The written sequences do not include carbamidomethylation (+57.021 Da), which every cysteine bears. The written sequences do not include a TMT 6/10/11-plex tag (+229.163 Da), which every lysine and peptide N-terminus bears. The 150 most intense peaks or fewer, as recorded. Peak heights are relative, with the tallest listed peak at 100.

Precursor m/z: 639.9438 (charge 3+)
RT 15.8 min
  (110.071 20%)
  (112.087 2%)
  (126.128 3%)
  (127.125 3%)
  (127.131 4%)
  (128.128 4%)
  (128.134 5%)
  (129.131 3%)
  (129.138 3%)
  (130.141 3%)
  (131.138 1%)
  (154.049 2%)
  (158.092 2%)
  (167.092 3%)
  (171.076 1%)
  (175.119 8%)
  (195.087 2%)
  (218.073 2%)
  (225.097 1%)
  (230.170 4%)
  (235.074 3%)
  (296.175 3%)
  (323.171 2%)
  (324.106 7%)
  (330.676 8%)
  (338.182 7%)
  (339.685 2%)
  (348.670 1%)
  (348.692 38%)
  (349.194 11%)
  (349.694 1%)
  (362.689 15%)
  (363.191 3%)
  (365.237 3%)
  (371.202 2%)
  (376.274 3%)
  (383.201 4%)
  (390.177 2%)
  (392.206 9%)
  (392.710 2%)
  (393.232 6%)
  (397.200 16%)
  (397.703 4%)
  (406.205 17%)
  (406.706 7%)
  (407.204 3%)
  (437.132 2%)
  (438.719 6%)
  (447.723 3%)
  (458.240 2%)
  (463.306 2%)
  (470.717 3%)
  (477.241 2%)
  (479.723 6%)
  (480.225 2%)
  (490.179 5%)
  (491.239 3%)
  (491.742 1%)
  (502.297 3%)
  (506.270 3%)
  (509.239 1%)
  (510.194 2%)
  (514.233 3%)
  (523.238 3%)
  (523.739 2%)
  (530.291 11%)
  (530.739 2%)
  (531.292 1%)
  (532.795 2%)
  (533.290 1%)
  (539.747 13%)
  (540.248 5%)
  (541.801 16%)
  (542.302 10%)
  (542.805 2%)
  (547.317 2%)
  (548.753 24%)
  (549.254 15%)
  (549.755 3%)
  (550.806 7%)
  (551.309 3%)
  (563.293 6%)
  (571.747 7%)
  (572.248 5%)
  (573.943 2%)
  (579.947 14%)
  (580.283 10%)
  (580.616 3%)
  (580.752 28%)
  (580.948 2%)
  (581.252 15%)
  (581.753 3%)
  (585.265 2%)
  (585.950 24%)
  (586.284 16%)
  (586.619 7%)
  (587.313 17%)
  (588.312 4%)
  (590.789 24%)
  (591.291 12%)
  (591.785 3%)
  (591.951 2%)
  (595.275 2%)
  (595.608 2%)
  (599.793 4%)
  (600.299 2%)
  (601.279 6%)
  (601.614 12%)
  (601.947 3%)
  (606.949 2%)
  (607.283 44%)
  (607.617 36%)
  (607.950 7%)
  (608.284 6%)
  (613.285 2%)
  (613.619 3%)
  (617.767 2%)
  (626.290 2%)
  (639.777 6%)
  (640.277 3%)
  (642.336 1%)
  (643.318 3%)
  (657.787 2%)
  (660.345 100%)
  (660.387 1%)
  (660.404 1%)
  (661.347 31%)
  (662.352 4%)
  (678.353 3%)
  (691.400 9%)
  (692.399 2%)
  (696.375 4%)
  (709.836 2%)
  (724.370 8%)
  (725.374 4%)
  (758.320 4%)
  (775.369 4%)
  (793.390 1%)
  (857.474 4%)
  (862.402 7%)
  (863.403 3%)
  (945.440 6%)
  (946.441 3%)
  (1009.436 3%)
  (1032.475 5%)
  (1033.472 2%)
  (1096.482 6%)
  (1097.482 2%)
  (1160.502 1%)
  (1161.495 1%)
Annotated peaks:
| m/z | ion |
|---|---|
| 175.119 | y1 +R |
| 338.182 | y2 +Y |
| 758.320 | y6 |
| 393.232 | b1 +Y |
| 530.291 | b2 +H |
| 587.313 | b3 +G |
| 724.370 | b4 +H |
| 362.689 | b4(2+) |
| 406.205 | b5(2+) +S |
| 479.723 | b6(2+) +M(+15.99) |
| 523.238 | b7(2+) +S |
| 1160.502 | b8 +D |
| 580.752 | b8(2+) |
| 657.787 | b10(2+) +PG |
| 158.092 | y1-NH3 |
| 506.270 | y4-H3PO4 |
| 563.293 | y5-H3PO4 |
| 660.345 | y6-H3PO4 |
| 330.676 | y6-H3PO4(2+) |
| 775.369 | y7-H3PO4 |
| 862.402 | y8-H3PO4 |
| 1009.436 | y9-H3PO4 |
| 793.390 | b5-H2O |
| 397.200 | b5-H2O(2+) |
| 470.717 | b6-H2O(2+) |
| 514.233 | b7-H2O(2+) |
| 571.747 | b8-H2O(2+) |
| 365.237 | a1 |
| 502.297 | a2 |
| 696.375 | a4 |
| 607.283 | precursor-H3PO4(3+) |
| 167.092 | int HG-CO |
| 195.087 | int HG |
| 225.097 | int HS |
| 235.074 | int SM(+15.99) |
| 437.132 | int SM(+15.99)SD |
| 110.071 | imm H |
| 112.087 | imm R-NH3 |
| 230.170 | tag ion |
| 126.128 | reporter |
| 127.125 | reporter |
| 127.131 | reporter |
| 128.128 | reporter |
| 128.134 | reporter |
| 129.131 | reporter |
| 129.138 | reporter |
| 130.141 | reporter |
| 131.138 | reporter |
| 363.191 | b4(2+)+i |
| 397.703 | b5-H2O(2+)+i |
| 406.706 | b5(2+)+i |
| 480.225 | b6(2+)+i |
| 523.739 | b7(2+)+i |
| 531.292 | b2+i |
| 572.248 | b8-H2O(2+)+i |
| 581.252 | b8(2+)+i |
| 581.753 | b8(2+)+2i |
| 588.312 | b3+i |
| 607.617 | precursor-H3PO4(3+)+i |
| 607.950 | precursor-H3PO4(3+)+2i |
| 608.284 | precursor-H3PO4(3+)+3i |
| 661.347 | y6-H3PO4+i |
| 662.352 | y6-H3PO4+2i |
| 725.374 | b4+i |
| 863.403 | y8-H3PO4+i |
Rank 1: YHGHSM(+15.99)SDPGVS(+79.97)YR [secure, 99%]
Formula: C76[13C]4H118N22[15N]O28PS; Calculated mass: 1916.8080 Da; Backbone bonds with an ion: 11 of 13; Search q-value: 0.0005; Neutral mass: 1916.810 Da; Residues the ladder does not order: P9-G10, V11-S12

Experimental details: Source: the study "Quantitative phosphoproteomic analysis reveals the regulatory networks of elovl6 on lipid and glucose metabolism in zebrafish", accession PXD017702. The sample originates from Danio rerio. Digest: trypsin. Which instrument and fragmentation? Q Exactive Plus and HCD.